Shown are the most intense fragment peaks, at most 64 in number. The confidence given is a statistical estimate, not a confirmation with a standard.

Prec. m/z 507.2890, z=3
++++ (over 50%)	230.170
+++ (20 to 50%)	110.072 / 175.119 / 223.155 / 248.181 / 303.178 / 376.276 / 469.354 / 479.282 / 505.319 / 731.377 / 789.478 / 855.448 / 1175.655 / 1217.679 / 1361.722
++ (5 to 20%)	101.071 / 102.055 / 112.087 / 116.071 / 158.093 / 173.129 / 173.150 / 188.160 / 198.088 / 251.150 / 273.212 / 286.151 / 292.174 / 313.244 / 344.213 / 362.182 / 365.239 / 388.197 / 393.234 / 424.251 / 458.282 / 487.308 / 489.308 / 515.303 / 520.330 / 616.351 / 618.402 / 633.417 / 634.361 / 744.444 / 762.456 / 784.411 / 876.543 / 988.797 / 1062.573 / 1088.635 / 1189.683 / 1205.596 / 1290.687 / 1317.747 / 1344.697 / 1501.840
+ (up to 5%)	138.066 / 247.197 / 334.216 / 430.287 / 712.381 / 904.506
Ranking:
  (+229.16)-DLGTN(+0.98)K(+229.16)EQR, probability 99%
Matched intensity: 44%
Backbone bonds with an ion: 8 of 8
Precursor neutral mass: 1518.845 Da
Order taken from the database: none
Peak assignments: 101.071 immonium Q, 102.055 immonium E, 112.087 immonium R-NH3, 158.093 y(1)-NH3+, 175.119 y(1)+, 230.170 tag ion, 286.151 y(2)-NH3+, 303.178 y(2)+, 430.287 a(2)+, 458.282 b(2)+, 487.308 a(3)+, 515.303 b(3)+, 616.351 b(4)+, 731.377 b(5)+, 789.478 y(4)+, 904.506 y(5)+, 1062.573 y(7)+, 1088.635 b(6)+, 1175.655 y(8)+, 1189.683 a(7)+, 1217.679 b(7)+

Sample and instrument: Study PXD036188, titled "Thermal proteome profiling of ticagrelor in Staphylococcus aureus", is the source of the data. Biological source: Staphylococcus aureus. Sample conditions: tmt mix: ticagrelor doses and temperatures (2D thermal proteome profiling). Protein digestion was performed with trypsin. Mass spectrometer: Q Exactive.